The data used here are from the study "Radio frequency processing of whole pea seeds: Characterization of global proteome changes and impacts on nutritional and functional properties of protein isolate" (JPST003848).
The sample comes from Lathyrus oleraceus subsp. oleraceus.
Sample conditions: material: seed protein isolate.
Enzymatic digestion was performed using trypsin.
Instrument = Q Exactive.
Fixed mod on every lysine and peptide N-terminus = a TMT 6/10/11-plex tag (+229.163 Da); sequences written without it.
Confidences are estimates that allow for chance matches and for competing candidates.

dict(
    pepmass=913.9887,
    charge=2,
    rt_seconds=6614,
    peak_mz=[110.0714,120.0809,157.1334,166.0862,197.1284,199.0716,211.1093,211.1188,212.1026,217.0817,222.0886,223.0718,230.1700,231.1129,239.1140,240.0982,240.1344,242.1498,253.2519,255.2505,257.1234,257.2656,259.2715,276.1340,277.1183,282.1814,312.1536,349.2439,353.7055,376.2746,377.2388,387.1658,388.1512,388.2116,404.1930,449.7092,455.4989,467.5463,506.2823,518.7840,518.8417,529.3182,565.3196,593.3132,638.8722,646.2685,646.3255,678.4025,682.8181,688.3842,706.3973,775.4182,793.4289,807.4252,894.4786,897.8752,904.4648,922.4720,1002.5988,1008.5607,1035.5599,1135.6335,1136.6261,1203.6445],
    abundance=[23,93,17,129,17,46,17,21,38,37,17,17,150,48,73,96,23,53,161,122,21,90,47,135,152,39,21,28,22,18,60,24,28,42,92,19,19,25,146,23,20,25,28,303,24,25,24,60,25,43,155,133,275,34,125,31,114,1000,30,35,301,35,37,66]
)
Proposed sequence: FESISEIVSAIQQF
Estimated probability: 99%
Molecular formula: C81[13C]4H132N17[15N]O26; Precursor error: -2.0 ppm; Bond coverage: 8 of 13; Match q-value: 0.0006; Protein: S-methyl-5-thioribose kinase (KIW84_065846, A0A9D5AAC2); Position in protein: 405-418; Observed mass: 1825.963 Da; Residues the ladder does not order: V8-Q13
What each peak is:
  922.4720 b6
  593.3132 b3
  1035.5599 b7
  793.4289 b5
  706.3973 b4
  277.1183 y2-NH3
  230.1700 whole tag
  506.2823 b2
  276.1340 y2-H2O
  775.4182 b5-H2O
  166.0862 y1
  894.4786 a6
  904.4648 b6-H2O
  120.0809 F immonium
  404.1930 y3-H2O
  1203.6445 b9-H2O
  377.2388 b1
  678.4025 a4
  242.1498 internal IQ
  199.0716 internal ES-H2O
  688.3842 b4-H2O
  217.0817 internal ES
  349.2439 a1
  565.3196 a3
  257.1234 internal QQ